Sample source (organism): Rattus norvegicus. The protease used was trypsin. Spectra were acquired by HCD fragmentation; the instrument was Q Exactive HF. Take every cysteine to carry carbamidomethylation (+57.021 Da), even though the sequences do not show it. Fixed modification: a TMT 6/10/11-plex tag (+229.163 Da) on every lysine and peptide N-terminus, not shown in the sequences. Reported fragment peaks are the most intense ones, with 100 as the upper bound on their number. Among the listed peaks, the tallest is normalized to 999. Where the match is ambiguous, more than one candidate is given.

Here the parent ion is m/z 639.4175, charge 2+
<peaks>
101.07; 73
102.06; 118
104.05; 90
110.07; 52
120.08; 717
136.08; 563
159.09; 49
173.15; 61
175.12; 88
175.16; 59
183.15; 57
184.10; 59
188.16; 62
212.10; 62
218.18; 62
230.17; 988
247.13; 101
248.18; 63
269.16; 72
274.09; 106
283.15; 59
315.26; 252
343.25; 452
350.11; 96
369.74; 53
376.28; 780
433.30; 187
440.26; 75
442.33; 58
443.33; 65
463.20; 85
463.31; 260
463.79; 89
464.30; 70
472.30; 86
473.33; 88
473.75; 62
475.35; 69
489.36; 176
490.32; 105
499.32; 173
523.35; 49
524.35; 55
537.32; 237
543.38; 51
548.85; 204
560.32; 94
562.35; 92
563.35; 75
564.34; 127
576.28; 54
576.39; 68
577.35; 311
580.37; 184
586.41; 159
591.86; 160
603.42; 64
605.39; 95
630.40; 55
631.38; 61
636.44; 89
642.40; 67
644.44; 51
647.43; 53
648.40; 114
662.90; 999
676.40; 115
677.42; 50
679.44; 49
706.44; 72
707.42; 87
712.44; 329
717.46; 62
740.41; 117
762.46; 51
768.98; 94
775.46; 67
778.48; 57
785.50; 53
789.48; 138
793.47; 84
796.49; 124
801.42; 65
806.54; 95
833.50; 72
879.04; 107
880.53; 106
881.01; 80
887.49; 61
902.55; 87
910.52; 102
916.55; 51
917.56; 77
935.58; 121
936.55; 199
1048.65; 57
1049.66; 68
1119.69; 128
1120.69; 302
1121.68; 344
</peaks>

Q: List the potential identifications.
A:
1. LEGLFLK (confidence 0.90)

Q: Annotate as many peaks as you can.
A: 102.06 (imm(E)), 120.08 (imm(F)), 230.17 (tag ion), 315.26 (a1), 343.25 (b1), 376.28 (y1), 472.30 (b2), 489.36 (y2), 630.40 (prec-18(2+)), 636.44 (y3), 642.40 (b4), 789.48 (b5), 806.54 (y5), 902.55 (b6), 917.56 (y6-18), 935.58 (y6)

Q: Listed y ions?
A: y1, y2, y3, y5 and y6.